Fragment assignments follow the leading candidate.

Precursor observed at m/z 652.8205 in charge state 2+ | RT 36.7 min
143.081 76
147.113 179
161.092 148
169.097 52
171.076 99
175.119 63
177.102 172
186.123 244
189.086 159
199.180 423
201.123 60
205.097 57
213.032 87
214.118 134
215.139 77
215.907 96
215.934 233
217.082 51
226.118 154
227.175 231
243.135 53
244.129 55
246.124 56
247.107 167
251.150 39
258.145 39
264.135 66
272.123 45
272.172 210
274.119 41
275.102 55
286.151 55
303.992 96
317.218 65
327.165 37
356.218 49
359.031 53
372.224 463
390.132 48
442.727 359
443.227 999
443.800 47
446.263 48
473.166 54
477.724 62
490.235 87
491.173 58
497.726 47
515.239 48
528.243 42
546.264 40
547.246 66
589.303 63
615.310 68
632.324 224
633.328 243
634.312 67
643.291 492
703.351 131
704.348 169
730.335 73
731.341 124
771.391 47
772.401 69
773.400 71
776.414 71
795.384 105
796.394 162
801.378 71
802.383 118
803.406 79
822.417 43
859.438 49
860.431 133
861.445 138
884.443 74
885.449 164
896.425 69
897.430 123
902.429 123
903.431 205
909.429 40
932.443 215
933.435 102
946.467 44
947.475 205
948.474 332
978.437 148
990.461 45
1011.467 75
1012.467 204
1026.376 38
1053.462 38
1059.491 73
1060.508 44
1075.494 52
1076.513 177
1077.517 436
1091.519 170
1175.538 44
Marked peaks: 147.11 [y1]; 186.12 [a2]; 214.12 [b2]; 546.26 [y10 2+]; 978.44 [y9]; 1091.52 [y10]
Match: NVLGSSEEDNIK
Probability correct: 90%
PTMs: none | Precursor mass error: +0.7 ppm | Intensity explained: 7% | Protein: HAUS augmin like complex subunit 6 (HAUS6, E1BG87) | Residues: 725-736 | Taxon: Bos taurus | Order taken from the database: N1-V2, G4-I11

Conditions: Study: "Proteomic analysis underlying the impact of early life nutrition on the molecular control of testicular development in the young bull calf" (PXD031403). Source organism: Bos taurus. Sample details: material: testes parenchyma. Protein digestion was performed with trypsin. Fragment spectra were generated by HCD and measured on Q Exactive.